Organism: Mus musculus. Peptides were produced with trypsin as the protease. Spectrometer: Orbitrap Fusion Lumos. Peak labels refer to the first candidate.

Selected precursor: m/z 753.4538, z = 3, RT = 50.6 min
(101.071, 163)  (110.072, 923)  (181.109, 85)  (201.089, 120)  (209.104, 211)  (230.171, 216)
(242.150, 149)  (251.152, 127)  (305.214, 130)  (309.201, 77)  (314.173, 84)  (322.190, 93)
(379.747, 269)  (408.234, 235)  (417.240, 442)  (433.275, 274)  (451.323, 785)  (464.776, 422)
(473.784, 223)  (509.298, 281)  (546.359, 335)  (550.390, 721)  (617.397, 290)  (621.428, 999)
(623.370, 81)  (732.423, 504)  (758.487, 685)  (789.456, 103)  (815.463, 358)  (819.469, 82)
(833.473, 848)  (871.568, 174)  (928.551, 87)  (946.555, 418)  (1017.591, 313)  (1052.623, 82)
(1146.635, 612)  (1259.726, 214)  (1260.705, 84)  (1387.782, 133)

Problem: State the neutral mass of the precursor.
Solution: 2257.340 Da; that is (m/z − 1.00728) times 3.

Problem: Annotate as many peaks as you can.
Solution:
- 451.323: y1 +K[TMTpro]
- 550.390: y2 +V
- 621.428: y3 +A
- 758.487: y4 +H
- 379.747: y4 2+
- 871.568: y5 +L
- 433.275: b1 +[TMTpro]-Q
- 546.359: b2 +L
- 617.397: b3 +A
- 732.423: b4 +D
- 833.473: b5 +T
- 946.555: b6 +L
- 1017.591: b7 +A
- 1146.635: b8 +E
- 1259.726: b9 +L
- 1387.782: b10 +Q
- 819.469: b12 2+ +LH
- 815.463: b5-H2O
- 928.551: b6-H2O
- 181.109: int(HA-CO)
- 201.089: int(AE)
- 209.104: int(HA)
- 242.150: int(LQ)
- 251.152: int(LH)
- 314.173: int(LAE)
- 322.190: int(LHA)
- 101.071: imm Q
- 110.072: imm H
- 305.214: cleaved tag

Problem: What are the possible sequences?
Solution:
- [TMTpro]-QLADTLAELQLHAVK[TMTpro] (near certain)